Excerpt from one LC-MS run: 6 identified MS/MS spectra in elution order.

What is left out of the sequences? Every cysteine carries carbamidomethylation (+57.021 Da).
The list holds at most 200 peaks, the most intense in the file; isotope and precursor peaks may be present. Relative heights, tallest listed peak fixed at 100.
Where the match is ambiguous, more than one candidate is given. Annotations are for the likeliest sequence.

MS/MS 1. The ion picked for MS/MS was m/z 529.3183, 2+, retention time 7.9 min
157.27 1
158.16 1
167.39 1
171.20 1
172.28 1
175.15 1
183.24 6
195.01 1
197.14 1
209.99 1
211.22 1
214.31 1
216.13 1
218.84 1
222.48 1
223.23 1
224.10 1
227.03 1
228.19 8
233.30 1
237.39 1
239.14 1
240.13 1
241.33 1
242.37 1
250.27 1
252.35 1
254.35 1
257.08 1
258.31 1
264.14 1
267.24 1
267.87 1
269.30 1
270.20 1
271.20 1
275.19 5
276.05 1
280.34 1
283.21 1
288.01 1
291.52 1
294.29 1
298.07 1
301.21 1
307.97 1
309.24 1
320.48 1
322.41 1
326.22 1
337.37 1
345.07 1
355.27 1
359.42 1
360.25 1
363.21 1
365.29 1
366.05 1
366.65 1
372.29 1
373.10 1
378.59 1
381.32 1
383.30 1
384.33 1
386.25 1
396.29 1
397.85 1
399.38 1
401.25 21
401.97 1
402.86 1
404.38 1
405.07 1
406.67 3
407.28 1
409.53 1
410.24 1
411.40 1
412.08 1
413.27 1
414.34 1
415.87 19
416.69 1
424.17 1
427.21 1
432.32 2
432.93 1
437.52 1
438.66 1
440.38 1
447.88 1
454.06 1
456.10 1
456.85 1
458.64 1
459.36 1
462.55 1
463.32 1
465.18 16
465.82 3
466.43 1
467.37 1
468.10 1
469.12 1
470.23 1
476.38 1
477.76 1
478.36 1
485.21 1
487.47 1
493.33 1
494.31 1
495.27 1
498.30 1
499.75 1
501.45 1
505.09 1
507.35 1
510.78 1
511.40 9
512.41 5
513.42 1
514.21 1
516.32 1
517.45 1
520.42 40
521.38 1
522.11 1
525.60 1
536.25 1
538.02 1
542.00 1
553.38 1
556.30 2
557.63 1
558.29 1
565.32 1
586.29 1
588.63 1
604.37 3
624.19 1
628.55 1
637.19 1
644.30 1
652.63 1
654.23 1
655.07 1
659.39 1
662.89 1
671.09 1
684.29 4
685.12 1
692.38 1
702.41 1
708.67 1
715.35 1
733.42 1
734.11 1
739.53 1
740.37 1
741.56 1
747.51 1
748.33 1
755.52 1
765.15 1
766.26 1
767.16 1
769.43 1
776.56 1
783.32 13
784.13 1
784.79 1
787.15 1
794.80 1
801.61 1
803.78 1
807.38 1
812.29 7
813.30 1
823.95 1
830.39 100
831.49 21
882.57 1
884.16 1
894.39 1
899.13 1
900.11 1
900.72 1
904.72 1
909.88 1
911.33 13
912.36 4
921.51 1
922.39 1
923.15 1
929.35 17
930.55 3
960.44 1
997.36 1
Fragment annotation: 228.19 b2, 275.19 y2, 406.67 y7-H2O^2+, 415.87 y7^2+, 465.18 y8^2+, 520.42 prec-H2O^2+, 604.37 y5, 783.32 b7, 784.13 b7 isotope, 812.29 y7-H2O, 813.30 y7-H2O isotope, 830.39 y7, 831.49 y7 isotope, 911.33 b8, 929.35 y8, 930.55 y8 isotope
What it could be:
#1 KVPEVTEKK, 0.90

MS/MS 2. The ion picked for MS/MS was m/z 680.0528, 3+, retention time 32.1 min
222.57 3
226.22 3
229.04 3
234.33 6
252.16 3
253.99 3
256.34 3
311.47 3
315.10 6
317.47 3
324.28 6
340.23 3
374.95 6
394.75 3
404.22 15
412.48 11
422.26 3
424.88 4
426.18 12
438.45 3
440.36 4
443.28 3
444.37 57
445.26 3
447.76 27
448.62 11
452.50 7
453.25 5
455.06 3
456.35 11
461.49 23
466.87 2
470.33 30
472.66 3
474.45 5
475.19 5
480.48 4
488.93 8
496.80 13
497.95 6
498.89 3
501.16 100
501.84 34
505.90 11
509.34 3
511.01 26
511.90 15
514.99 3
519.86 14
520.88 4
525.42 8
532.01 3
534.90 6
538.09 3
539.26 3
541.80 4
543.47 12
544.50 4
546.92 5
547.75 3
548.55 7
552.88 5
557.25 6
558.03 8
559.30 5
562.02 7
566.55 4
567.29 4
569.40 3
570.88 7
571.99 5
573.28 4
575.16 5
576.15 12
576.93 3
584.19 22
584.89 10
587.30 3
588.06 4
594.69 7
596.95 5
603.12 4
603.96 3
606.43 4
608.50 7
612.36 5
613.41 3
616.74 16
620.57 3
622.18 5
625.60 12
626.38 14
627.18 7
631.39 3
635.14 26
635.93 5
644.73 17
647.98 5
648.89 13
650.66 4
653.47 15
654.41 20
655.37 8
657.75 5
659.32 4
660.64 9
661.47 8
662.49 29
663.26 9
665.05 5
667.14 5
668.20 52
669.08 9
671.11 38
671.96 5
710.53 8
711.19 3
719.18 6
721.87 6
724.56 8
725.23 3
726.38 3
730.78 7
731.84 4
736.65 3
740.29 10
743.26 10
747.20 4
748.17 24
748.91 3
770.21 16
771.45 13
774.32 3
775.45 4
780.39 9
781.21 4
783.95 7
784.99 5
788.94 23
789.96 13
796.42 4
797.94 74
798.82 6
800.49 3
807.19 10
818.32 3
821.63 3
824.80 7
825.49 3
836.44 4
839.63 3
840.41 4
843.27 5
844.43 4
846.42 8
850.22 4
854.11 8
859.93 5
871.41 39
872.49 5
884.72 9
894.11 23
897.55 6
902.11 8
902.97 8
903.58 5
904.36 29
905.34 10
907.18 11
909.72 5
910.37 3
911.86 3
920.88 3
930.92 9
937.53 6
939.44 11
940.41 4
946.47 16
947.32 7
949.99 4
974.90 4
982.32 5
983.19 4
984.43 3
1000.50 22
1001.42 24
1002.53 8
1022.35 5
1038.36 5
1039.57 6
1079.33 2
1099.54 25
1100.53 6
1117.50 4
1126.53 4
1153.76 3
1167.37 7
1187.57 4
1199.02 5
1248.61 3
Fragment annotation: 315.10 b3, 426.18 b4-NH3 or y4-H2O, 443.28 b4, 444.37 y4, 445.26 y4 isotope, 470.33 b9^2+, 501.16 y9^2+, 519.86 b10^2+, 584.19 b11^2+, 743.26 b7, 748.17 b14^2+, 788.94 b15-H2O^2+, 797.94 b15^2+, 840.41 b8, 846.42 b16^2+, 871.41 y8, 872.49 y8 isotope, 894.11 b17-H2O^2+, 902.97 b17^2+, 939.44 b9, 946.47 b18^2+, 1000.50 y9, 1099.54 y10, 1100.53 y10 isotope
What it could be:
#1 ASRKENGPVVETVQVPLSK, 0.99

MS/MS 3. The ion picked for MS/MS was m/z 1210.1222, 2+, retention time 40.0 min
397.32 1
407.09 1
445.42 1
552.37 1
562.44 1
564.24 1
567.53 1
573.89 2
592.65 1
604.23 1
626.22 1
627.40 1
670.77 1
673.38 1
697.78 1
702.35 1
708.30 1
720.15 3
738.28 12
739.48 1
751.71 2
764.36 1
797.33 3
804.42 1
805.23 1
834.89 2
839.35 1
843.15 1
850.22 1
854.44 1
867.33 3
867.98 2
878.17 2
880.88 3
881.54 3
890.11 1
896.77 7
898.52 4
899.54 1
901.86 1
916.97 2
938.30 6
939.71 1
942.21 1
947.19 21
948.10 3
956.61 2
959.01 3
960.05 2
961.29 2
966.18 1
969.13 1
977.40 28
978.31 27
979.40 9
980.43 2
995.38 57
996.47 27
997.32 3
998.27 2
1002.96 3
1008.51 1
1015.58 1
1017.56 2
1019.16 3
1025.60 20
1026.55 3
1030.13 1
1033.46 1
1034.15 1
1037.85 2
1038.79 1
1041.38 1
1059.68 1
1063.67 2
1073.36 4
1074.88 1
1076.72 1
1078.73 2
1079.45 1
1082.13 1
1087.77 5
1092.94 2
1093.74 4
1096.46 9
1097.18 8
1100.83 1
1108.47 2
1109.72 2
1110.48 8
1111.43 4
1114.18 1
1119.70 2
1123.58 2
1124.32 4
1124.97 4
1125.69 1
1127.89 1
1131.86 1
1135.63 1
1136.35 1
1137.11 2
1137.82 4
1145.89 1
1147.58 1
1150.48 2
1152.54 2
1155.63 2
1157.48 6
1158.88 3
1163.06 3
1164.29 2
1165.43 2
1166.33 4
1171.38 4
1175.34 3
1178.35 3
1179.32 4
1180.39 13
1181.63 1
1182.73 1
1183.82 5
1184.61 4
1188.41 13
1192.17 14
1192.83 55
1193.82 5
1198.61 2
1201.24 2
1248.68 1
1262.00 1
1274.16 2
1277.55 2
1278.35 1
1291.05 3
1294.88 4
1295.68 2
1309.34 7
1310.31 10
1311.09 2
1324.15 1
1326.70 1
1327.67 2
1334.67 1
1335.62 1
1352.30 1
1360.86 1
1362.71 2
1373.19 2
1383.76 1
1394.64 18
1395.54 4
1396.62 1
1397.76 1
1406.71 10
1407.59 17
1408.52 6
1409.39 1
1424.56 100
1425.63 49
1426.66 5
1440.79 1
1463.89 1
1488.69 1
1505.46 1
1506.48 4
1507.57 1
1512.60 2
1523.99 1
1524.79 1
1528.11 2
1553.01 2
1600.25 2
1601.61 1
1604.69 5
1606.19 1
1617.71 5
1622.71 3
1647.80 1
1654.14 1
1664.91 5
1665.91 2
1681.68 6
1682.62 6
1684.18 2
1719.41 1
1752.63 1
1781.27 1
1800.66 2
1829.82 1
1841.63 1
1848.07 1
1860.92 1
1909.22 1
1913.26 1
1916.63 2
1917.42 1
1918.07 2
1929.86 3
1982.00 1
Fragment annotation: 738.28 y6, 739.48 y6 isotope, 797.33 b7, 867.33 y7, 947.19 y16^2+, 977.40 y8-H2O, 995.38 y8, 996.47 y8 isotope, 1025.60 b9, 1026.55 b9 isotope, 1096.46 y19^2+ or a10, 1110.48 y9, 1111.43 y9 isotope, 1124.32 b10, 1394.64 y12, 1395.54 y12 isotope, 1406.71 b13-H2O, 1407.59 b13-NH3, 1408.52 b13-NH3 isotope, 1424.56 b13, 1425.63 b13 isotope, 1604.69 y14-H2O, 1622.71 y14, 1681.68 b15, 1682.62 b15 isotope, 1929.86 b17
What it could be:
#1 LNGLENRVEVGKDQEFTVDTR, 0.99

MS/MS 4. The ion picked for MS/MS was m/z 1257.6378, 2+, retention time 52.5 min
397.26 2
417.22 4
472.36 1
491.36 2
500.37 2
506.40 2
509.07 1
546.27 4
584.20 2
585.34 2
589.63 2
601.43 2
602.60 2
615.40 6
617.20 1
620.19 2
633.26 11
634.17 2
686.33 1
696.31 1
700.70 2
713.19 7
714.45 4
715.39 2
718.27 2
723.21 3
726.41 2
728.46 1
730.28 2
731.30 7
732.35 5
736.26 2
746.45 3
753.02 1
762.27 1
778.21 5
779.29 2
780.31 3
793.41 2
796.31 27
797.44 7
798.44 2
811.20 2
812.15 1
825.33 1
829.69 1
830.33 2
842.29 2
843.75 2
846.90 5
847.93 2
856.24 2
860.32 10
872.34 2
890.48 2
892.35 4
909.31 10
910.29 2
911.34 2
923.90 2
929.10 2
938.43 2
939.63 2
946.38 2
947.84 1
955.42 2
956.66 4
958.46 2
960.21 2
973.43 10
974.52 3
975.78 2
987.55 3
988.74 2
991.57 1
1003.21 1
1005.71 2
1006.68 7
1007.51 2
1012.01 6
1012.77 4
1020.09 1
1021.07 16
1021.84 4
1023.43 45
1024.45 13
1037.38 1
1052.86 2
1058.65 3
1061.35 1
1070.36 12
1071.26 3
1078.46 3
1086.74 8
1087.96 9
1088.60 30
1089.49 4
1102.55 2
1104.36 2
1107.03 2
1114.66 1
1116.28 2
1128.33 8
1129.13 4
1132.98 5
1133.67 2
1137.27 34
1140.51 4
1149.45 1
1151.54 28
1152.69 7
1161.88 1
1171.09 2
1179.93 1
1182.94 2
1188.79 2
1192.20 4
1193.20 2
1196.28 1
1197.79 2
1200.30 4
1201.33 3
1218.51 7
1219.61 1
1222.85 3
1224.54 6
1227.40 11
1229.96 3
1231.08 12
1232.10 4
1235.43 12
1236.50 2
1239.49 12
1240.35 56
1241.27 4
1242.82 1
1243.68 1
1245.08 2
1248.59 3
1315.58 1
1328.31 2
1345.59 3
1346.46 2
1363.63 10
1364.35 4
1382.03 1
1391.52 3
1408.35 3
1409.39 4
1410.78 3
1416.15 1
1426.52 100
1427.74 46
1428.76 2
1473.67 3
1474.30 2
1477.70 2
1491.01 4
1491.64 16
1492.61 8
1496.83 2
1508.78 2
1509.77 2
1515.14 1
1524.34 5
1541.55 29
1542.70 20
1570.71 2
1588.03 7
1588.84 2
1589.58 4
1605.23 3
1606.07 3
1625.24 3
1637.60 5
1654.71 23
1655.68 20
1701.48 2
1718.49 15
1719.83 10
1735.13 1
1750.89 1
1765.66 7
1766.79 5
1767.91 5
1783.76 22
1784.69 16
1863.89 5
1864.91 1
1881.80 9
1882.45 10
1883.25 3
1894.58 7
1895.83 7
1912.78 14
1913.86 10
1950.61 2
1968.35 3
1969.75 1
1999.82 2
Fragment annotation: 417.22 y3, 546.27 y4, 633.26 y5, 634.17 y5 isotope, 713.19 b6-H2O, 731.30 b6, 778.21 y6-H2O, 779.29 y6-H2O isotope, 796.31 y6, 797.44 y6 isotope, 842.29 b7-H2O, 860.32 b7, 909.31 y7, 910.29 y7 isotope, 955.42 b8-H2O, 973.43 b8, 974.52 b8 isotope, 1021.07 y16^2+, 1023.43 y8, 1024.45 y8 isotope, 1070.36 b9-H2O, 1071.26 b9-H2O isotope, 1088.60 b9, 1089.49 b9 isotope, 1137.27 y18^2+, 1151.54 y9, 1152.69 y9 isotope, 1218.51 b10-NH3, 1219.61 b10-NH3 isotope, 1235.43 b10, 1236.50 b10 isotope, 1345.59 b11-H2O, 1363.63 b11, 1426.52 y11, 1473.67 b12-H2O, 1491.64 b12, 1492.61 b12 isotope, 1541.55 y12, 1542.70 y12 isotope, 1654.71 y13, 1655.68 y13 isotope, 1765.66 y14-H2O, 1783.76 y14, 1784.69 y14 isotope, 1863.89 b15-H2O, 1864.91 b15-H2O isotope, 1881.80 b15, 1912.78 y15, 1913.86 y15 isotope
What it could be:
#1 LQTMKEELDFQKNIYSEELR, 0.99

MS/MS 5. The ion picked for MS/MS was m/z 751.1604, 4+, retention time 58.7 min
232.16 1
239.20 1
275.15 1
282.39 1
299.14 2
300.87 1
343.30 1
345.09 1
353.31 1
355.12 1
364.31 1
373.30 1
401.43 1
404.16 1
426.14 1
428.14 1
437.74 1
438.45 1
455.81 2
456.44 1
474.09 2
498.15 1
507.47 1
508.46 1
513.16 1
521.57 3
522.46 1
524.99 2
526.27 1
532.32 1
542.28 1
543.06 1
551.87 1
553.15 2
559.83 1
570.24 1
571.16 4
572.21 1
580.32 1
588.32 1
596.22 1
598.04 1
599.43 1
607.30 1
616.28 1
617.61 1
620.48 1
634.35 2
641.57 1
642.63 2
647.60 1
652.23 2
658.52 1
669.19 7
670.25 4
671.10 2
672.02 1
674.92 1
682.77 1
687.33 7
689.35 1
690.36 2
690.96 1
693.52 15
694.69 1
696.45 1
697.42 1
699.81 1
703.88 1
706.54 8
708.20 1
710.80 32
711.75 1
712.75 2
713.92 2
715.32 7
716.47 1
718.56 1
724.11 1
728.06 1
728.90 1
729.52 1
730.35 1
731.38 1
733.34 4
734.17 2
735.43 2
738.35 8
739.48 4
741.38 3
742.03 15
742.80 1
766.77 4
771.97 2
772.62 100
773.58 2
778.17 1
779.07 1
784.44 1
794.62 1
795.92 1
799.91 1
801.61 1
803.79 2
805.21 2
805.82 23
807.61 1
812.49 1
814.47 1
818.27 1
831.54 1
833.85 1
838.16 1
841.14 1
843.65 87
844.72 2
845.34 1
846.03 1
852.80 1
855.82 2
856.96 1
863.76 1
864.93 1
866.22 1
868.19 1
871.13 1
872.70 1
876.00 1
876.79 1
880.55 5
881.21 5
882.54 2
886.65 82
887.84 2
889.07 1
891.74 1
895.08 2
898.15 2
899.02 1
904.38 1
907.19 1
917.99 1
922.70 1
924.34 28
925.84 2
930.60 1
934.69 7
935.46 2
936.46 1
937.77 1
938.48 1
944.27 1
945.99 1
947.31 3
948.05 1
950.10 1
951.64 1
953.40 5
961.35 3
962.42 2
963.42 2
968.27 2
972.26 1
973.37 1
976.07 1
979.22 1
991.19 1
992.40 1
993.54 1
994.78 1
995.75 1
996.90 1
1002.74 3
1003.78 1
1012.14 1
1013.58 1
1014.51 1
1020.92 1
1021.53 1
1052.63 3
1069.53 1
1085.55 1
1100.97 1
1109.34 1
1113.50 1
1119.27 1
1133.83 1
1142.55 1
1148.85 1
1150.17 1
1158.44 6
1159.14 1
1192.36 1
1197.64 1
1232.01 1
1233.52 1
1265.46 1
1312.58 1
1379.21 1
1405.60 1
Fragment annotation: 571.16 b6-NH3, 572.21 b6-NH3 isotope, 687.33 b7, 772.62 y20^3+, 805.82 y21^3+, 843.65 y22^3+, 886.65 y23^3+, 924.34 y24^3+, 953.40 y25^3+, 1052.63 y18^2+, 1158.44 y20^2+
What it could be:
#1 SGSLENVPNVGVNKNIFLKDQNIFVQK, 0.99

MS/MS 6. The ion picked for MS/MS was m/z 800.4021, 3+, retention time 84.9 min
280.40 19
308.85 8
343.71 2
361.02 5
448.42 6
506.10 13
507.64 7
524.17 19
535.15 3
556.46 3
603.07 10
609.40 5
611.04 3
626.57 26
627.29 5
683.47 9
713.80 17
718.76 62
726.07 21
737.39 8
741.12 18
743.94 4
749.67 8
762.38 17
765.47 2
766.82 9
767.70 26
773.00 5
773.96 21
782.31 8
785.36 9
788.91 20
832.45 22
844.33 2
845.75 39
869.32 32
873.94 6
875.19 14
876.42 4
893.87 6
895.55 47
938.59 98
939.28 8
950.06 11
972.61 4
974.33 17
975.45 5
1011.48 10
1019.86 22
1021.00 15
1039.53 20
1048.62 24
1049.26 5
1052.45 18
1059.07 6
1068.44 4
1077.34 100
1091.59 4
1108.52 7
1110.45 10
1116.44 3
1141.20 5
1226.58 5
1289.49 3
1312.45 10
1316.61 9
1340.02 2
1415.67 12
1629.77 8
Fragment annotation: 361.02 b4, 448.42 y8^2+, 506.10 b5-H2O, 524.17 b5, 609.40 y5-NH3, 611.04 b6, 683.47 y6, 718.76 y20^3+, 762.38 y21^3+, 844.33 y15^2+, 895.55 y8, 938.59 y17^2+, 1019.86 y18^2+, 1039.53 y19-H2O^2+, 1048.62 y19^2+, 1077.34 y20^2+, 1110.45 y10, 1289.49 b12
What it could be:
#1 DMGGYSTTTDFIKSVIGHLQTK, 0.90

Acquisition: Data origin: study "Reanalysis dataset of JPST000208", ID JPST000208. The analysed material came from Homo sapiens. Sample conditions: material: cultured cells; health: colorectal cancer; mixed cell lines: SW480 (non-metastatic) and SW620 (metastatic). Enzyme used for proteolysis: trypsin. The measurements were made on LTQ Orbitrap Velos. Low-resolution MS/MS; allow 0.5 m/z on fragment masses.